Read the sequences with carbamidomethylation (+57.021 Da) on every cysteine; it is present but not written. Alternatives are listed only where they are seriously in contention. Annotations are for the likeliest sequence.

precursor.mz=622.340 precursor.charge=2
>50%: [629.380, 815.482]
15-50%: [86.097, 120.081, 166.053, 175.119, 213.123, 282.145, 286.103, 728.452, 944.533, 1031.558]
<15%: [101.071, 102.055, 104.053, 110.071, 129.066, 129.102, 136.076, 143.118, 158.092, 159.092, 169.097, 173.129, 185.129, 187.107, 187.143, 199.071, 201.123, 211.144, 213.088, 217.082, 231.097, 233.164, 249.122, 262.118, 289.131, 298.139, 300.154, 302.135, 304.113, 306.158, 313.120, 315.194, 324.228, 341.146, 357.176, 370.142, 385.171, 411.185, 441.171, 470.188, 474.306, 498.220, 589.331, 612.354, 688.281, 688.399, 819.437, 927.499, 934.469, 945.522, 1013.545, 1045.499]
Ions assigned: 175.119 (y1); 306.158 (y2); 629.380 (y5); 315.194 (y5^2); 728.452 (y6); 815.482 (y7); 944.533 (y8); 1031.558 (y9); 213.123 (b2); 300.154 (b3); 158.092 (y1-NH3); 289.131 (y2-NH3); 612.354 (y5-NH3); 927.499 (y8-NH3); 1013.545 (y9-H2O); 282.145 (b3-H2O); 411.185 (b4-H2O); 498.220 (b5-H2O); 185.129 (a2); 169.097 (internal VS-H2O); 187.107 (internal VS); 199.071 (internal SE-H2O); 211.144 (internal PL); 217.082 (internal SE); 286.103 (internal SES-H2O); 304.113 (internal SES); 324.228 (internal PLL); 86.097 (imm. L/I); 102.055 (imm. E); 104.053 (imm. M)
Possible identities:
  (ac)-AVSESVPLLMR [99%]
Theoretical neutral mass: 1242.6642 Da | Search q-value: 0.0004 | Protein match: 3'(2'),5'-bisphosphate nucleotidase 1 (DPMN_095402, A0A9D4L9D6) | Location: 2-12 | Observed mass: 1242.665 Da | Order taken from the database: A1-V2, P7-L9

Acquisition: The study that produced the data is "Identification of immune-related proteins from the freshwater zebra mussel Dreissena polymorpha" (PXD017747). Source organism: Dreissena polymorpha. Cleavage enzyme: trypsin. Spectrometer: Q Exactive HF.